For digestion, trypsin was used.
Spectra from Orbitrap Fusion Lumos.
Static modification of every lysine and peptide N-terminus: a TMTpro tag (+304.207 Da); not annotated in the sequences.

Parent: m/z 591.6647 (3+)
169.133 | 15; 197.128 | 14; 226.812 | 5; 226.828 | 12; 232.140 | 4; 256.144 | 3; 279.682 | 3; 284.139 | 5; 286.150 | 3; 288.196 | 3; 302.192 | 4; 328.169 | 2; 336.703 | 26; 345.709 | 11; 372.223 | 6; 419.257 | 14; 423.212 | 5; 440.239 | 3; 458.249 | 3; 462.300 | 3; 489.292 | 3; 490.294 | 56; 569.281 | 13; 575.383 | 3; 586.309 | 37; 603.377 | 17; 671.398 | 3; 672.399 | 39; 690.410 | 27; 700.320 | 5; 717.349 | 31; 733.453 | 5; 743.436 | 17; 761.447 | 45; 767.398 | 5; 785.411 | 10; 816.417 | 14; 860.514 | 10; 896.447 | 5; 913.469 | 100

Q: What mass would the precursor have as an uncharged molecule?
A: That works out to 1771.972 Da: (m/z − 1.00728) × 3.

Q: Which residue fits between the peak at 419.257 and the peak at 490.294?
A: The gap amounts to 71.037; the matching residue is alanine (A) at residue mass 71.037.

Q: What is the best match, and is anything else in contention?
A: NAISAVPVMPWRQ - 0.99

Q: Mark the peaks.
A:
- 913.469: y7
- 490.294: b2
- 761.447: b5
- 672.399: b4-H2O
- 586.309: y4
- 717.349: y5
- 690.410: b4
- 743.436: b5-H2O
- 603.377: b3
- 169.133: internal-VP-CO
- 816.417: y6
- 419.257: b1
- 197.128: internal-VP
- 569.281: y4-NH3
- 860.514: b6
- 767.398: internal-PVMPWR
- 733.453: a5
- 700.320: y5-NH3
- 896.447: y7-NH3
- 284.139: internal-PW
- 575.383: a3
- 462.300: a2
- 440.239: internal-PWR
- 256.144: internal-PW-CO
- 286.150: y2-NH3
- 328.169: internal-PVM

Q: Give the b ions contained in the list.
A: b1, b2, b3, b4, b5 and b6.

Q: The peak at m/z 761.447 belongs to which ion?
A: m/z 761.447 represents b5, namely the first 5 residues (NAISA), charge 1+.

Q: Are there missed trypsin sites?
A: It contains 1, located after R12.